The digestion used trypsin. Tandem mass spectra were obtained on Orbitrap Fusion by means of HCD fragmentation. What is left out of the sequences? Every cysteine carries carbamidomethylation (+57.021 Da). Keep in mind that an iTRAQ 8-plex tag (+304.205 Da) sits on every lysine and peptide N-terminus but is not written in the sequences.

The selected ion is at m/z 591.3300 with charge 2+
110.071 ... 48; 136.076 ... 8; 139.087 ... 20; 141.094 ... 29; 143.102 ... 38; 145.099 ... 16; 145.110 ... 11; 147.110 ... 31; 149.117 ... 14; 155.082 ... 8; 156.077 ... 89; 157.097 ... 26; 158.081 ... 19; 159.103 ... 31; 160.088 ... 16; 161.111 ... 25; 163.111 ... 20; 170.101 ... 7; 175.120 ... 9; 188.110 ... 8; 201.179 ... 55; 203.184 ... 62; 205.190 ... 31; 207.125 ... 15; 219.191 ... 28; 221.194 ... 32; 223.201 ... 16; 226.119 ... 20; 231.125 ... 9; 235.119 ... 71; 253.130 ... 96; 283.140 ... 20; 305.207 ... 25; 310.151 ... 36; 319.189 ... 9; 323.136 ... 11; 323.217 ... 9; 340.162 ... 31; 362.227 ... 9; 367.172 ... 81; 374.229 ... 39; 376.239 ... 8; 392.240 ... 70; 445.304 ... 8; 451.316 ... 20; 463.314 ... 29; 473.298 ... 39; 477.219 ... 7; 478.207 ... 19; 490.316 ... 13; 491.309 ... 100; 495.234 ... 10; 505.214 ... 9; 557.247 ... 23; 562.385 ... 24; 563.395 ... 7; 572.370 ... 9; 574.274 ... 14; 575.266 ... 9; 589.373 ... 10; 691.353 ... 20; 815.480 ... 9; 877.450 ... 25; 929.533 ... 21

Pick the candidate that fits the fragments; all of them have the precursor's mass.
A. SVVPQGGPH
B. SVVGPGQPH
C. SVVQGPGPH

Chosen: A (SVVPQGGPH).

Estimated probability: 0.99
Annotated peaks:
* 156.077 = y1+
* 253.130 = y2+
* 310.151 = y3+
* 367.172 = y4+
* 495.234 = y5+
* 691.353 = y7+
* 392.240 = b1+
* 491.309 = b2+
* 929.533 = b7+
* 235.119 = y2-H2O+
* 478.207 = y5-NH3+
* 473.298 = b2-H2O+
* 572.370 = b3-H2O+
* 463.314 = a2+
* 562.385 = a3+
* 155.082 = internal GP
* 226.119 = internal PQ
* 283.140 = internal PQG
* 340.162 = internal PQGG
* 110.071 = Imm-H